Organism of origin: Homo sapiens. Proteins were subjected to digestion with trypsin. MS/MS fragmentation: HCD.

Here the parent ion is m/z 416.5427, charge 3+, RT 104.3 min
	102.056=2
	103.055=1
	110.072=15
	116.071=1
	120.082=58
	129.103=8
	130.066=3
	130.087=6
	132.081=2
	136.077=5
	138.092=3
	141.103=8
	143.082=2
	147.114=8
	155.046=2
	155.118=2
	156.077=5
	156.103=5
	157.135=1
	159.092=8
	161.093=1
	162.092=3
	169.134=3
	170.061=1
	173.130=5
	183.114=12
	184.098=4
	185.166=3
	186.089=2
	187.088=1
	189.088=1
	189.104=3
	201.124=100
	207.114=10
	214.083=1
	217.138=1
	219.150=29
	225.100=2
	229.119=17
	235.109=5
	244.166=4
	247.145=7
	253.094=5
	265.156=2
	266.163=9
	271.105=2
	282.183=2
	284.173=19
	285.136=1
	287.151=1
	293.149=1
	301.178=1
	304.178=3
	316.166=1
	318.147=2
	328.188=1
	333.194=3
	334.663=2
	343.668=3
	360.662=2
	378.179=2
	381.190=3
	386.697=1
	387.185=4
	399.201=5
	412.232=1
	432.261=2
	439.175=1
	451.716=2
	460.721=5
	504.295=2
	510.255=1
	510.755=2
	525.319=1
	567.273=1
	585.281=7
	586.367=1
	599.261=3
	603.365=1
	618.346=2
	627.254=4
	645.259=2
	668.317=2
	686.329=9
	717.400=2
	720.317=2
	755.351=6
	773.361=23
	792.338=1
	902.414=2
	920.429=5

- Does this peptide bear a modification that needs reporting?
  No, nothing to report.

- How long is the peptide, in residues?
  It has 10 residues.

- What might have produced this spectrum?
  {"DLVFSTWDHK": "very high, 99%"}

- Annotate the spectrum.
  - y1 +K, 147.11
- y2 +H, 284.17
- y3 +D, 399.20
- y4 +W, 585.28
- y5 +T, 686.33
- y5^2, 343.67
- y6 +S, 773.36
- y6^2, 387.19
- y7 +F, 920.43
- y7^2, 460.72
- y8^2 +V, 510.26
- b2 +DL, 229.12
- b3 +V, 328.19
- y1-H2O, 129.10
- y1-NH3, 130.09
- y2-H2O, 266.16
- y3-H2O, 381.19
- y4-H2O, 567.27
- y5-H2O, 668.32
- y5-H2O^2, 334.66
- y6-H2O, 755.35
- y6-H2O^2, 378.18
- y7-H2O, 902.41
- y7-H2O^2, 451.72
- a2, 201.12
- int ST-CO, 161.09
- int ST, 189.09
- int FS-CO, 207.11
- int VF-CO, 219.15
- int DH-CO, 225.10
- int FS, 235.11
- int VF, 247.15
- int DH, 253.09
- int WDH, 439.18
- imm H, 110.07
- imm F, 120.08
- imm W, 159.09
- y8^2 isotope, 510.76

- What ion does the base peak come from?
  The m/z 201.124 peak is a2, meaning the first 2 residues (DL), charge 1+, minus CO.